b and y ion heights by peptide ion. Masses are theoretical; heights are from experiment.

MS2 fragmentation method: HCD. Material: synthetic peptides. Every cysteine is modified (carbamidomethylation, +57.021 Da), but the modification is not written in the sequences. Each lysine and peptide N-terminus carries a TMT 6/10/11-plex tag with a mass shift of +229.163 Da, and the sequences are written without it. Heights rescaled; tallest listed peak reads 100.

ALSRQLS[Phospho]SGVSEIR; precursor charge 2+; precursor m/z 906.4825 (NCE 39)
175.119 : 65 (y_1)
288.203 : 100 (y_2)
301.207 : 18 (b_1)
414.291 : 18 (b_2)
417.246 : 5 (y_3)
501.323 : 5 (b_3)
504.278 : 7 (y_4)
603.346 : 4 (y_5)
657.424 : 17 (b_4)
660.367 : 5 (y_6)
747.400 : 16 (y_7)
785.483 : 4 (b_5)
898.567 : 4 (b_6)

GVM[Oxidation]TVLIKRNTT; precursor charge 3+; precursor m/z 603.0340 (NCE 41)
120.066 : 1 (y_1)
221.113 : 2 (y_2)
287.192 : 20 (b_1)
386.260 : 32 (b_2)
424.761 : 2 (y_5(2+))
481.303 : 4 (y_6(2+))
491.257 : 9 (y_4)
533.295 : 5 (b_3)
537.845 : 5 (y_7(2+))
587.379 : 65 (y_8(2+))
634.343 : 14 (b_4)
637.903 : 9 (y_9(2+))
658.922 : 2 (b_8(2+))
733.412 : 7 (b_5)
793.994 : 100 (b_10(2+))
846.496 : 4 (b_6)
848.515 : 8 (y_5)
961.599 : 9 (y_6)
1074.683 : 14 (y_7)
1173.752 : 5 (y_8)
1274.799 : 4 (y_9)

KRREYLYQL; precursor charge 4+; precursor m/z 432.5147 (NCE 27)
132.102 : 15 (y_1)
300.548 : 2 (b_3(3+))
343.562 : 3 (b_4(3+))
397.917 : 6 (b_5(3+))
435.612 : 26 (b_6(3+))
489.966 : 90 (b_7(3+))
532.652 : 100 (b_8(3+))
652.914 : 3 (b_6(2+))
734.445 : 3 (b_7(2+))

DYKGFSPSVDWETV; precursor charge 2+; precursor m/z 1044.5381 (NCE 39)
118.086 : 15 (y_1)
219.134 : 23 (y_2)
345.197 : 73 (b_1)
508.260 : 17 (b_2)
627.350 : 7 (b_7(2+))
670.866 : 44 (b_8(2+))
720.400 : 9 (b_9(2+))
777.914 : 100 (b_10(2+))
865.518 : 13 (b_3)
870.953 : 5 (b_11(2+))
922.540 : 13 (b_4)
935.475 : 4 (b_12(2+))
1069.608 : 14 (b_5)
1156.640 : 13 (b_6)
1253.693 : 1 (b_7)
1340.725 : 4 (b_8)
1554.820 : 6 (b_10)

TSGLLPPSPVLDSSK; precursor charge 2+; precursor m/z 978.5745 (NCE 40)
331.218 : 12 (b_1)
376.276 : 14 (y_1)
418.250 : 11 (b_2)
463.308 : 11 (y_2)
475.271 : 65 (b_3)
487.790 : 2 (y_7(2+))
550.340 : 42 (y_3)
588.355 : 100 (b_4)
628.358 : 7 (y_10(2+))
665.367 : 15 (y_4)
701.440 : 36 (b_5)
778.451 : 15 (y_5)
798.492 : 2 (b_6)
877.519 : 2 (y_6)
974.572 : 19 (y_7)
982.577 : 1 (b_8)
1061.604 : 7 (y_8)
1158.657 : 11 (y_9)
1255.710 : 18 (y_10)

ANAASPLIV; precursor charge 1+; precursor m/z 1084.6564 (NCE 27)
231.170 : 1 (y_2)
301.207 : 4 (b_1)
415.250 : 7 (b_2)
441.307 : 6 (y_4)
486.287 : 16 (b_3)
528.339 : 2 (y_5)
557.324 : 41 (b_4)
644.357 : 100 (b_5)
741.409 : 1 (b_6)
784.456 : 1 (y_8)
854.493 : 34 (b_7)
967.577 : 60 (b_8)

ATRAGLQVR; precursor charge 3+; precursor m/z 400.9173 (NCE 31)
175.119 : 100 (y_1)
274.187 : 13 (y_2)
279.682 : 15 (b_3(2+))
301.207 : 19 (b_1)
343.711 : 12 (b_5(2+))
400.248 : 51 (y_7(2+))
402.246 : 56 (y_3)
450.772 : 26 (y_8(2+))
464.282 : 72 (b_7(2+))
513.817 : 24 (b_8(2+))
515.330 : 21 (y_4)
572.352 : 53 (y_5)
643.389 : 54 (y_6)
927.557 : 6 (b_7)

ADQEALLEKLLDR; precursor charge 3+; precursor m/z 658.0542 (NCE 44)
175.119 : 100 (y_1)
290.146 : 8 (y_2)
301.207 : 19 (b_1)
403.230 : 7 (y_3)
416.234 : 70 (b_2)
437.290 : 7 (y_5(2+))
501.811 : 1 (y_6(2+))
516.314 : 17 (y_4)
544.293 : 34 (b_3)
558.353 : 3 (y_7(2+))
614.895 : 2 (y_8(2+))
650.414 : 5 (y_9(2+))
673.335 : 66 (b_4)
714.935 : 6 (y_10(2+))
728.924 : 8 (b_9(2+))
744.373 : 57 (b_5)
778.964 : 4 (y_11(2+))
785.466 : 4 (b_10(2+))
836.478 : 2 (y_12(2+))
857.457 : 28 (b_6)
873.572 : 6 (y_5)
899.522 : 6 (b_12(2+))
970.541 : 12 (b_7)
1002.615 : 8 (y_6)
1099.583 : 9 (b_8)
1115.699 : 7 (y_7)
1228.783 : 5 (y_8)
1299.820 : 5 (y_9)
1428.862 : 2 (y_10)

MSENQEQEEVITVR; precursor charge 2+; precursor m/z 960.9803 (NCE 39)
175.119 : 100 (y_1)
274.187 : 17 (y_2)
361.211 : 76 (b_1)
375.235 : 26 (y_3)
448.243 : 39 (b_2)
488.319 : 19 (y_4)
577.285 : 58 (b_3)
587.388 : 42 (y_5)
691.328 : 53 (b_4)
716.430 : 28 (y_6)
819.387 : 49 (b_5)
845.473 : 14 (y_7)
948.429 : 47 (b_6)
973.531 : 25 (y_8)
1076.488 : 15 (b_7)
1102.574 : 10 (y_9)
1205.531 : 14 (b_8)
1334.573 : 16 (b_9)
1344.675 : 9 (y_11)
1560.750 : 8 (y_13)

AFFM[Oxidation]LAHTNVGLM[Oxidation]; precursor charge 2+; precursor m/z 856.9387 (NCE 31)
166.053 : 25 (y_1)
279.137 : 11 (y_2)
301.207 : 12 (b_1)
336.159 : 13 (y_3)
435.227 : 15 (y_4)
448.276 : 8 (b_2)
532.283 : 22 (b_7(2+))
549.270 : 10 (y_5)
582.807 : 40 (b_8(2+))
595.344 : 8 (b_3)
639.829 : 84 (b_9(2+))
650.318 : 5 (y_6)
689.363 : 74 (b_10(2+))
717.874 : 100 (b_11(2+))
774.416 : 43 (b_12(2+))
787.377 : 8 (y_7)
855.464 : 17 (b_5)
858.414 : 3 (y_8)
926.501 : 31 (b_6)
1063.560 : 12 (b_7)
1164.607 : 4 (b_8)
1278.650 : 3 (b_9)

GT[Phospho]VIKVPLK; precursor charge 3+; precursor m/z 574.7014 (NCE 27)
287.192 : 2 (b_1)
293.710 : 3 (y_3(2+))
376.276 : 9 (y_1)
468.206 : 32 (b_2)
489.360 : 1 (y_2)
519.312 : 39 (b_5(2+))
521.873 : 39 (y_5(2+))
567.274 : 3 (b_3)
568.846 : 96 (b_6(2+))
578.415 : 24 (y_6(2+))
586.413 : 52 (y_3)
617.372 : 2 (b_7(2+))
627.949 : 100 (y_7(2+))
673.914 : 5 (b_8(2+))
680.358 : 6 (b_4)
685.481 : 9 (y_4)

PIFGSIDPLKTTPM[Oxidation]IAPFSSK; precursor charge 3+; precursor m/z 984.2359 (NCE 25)
865.019 : 25 (b_12(2+))
865.498 : 25 (y_6)
959.540 : 50 (b_7)
996.584 : 100 (y_14(2+))

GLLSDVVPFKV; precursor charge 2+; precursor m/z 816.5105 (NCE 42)
287.192 : 28 (b_1)
400.276 : 33 (b_2)
475.344 : 18 (y_2)
513.360 : 16 (b_3)
600.392 : 8 (b_4)
622.413 : 6 (y_3)
715.419 : 100 (b_5)
719.465 : 73 (y_4)
757.971 : 2 (b_10(2+))
814.487 : 44 (b_6)
818.534 : 9 (y_5)
913.556 : 26 (b_7)
917.602 : 4 (y_6)
1032.629 : 1 (y_7)
1119.661 : 2 (y_8)
1157.677 : 1 (b_9)
1232.745 : 1 (y_9)